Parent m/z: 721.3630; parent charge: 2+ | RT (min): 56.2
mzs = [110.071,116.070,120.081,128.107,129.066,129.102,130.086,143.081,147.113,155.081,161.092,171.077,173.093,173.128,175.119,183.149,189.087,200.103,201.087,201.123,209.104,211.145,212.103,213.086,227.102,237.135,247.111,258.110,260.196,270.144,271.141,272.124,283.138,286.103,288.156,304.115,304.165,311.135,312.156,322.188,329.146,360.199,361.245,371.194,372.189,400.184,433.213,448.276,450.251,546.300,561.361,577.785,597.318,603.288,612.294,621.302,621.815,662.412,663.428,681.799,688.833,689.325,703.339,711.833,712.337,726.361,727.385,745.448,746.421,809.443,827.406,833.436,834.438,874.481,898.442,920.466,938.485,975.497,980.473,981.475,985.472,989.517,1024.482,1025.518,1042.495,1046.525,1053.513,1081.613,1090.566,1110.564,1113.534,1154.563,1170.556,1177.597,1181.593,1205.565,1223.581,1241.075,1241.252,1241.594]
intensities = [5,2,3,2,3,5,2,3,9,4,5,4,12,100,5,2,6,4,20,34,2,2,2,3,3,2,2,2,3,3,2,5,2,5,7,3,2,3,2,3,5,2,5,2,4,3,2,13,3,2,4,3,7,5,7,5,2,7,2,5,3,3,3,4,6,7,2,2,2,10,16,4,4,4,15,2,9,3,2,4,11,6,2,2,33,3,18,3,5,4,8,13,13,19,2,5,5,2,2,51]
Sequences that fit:
- SISTDEM(+15.99)TLSTLK	confident
Cleavages seen: 11 of 12; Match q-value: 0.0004; Organism: Rattus norvegicus; Order taken from the database: S1-I2
Assigned peaks: y1 at 147.113; y2 at 260.196; y3 at 361.245; y4 at 448.276; y5 at 561.361; y6 at 662.412; y7 at 809.443; y8 at 938.485; y9 at 1053.513; y10 at 1154.563; y10^2+ at 577.785; y11 at 1241.594; y11^2+ at 621.302; b2 at 201.123; b3 at 288.156; y1-H2O at 129.102; y1-NH3 at 130.086; y7-CH4SO at 745.448; y9-CH4SO at 989.517; y10-CH4SO at 1090.566; y11-CH4SO at 1177.597; y11-H2O at 1223.581; y11-H2O^2+ at 612.294; b3-H2O at 270.144; b4-H2O at 371.194; a2 at 173.128; int. ST-CO at 161.092; int. ST-H2O at 171.077; int. ST at 189.087; int. STD-H2O at 286.103; int. STD at 304.115

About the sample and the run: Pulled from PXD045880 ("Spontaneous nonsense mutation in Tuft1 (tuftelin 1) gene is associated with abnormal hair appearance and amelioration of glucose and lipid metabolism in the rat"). This sample is of Rattus norvegicus origin. Experimental condition: strain: BXH6 recombinant inbred; material: liver; genotype: Tuft1 nonsense mutant. Enzyme: trypsin. Spectra from Orbitrap Exploris 480, fragmentation method HCD.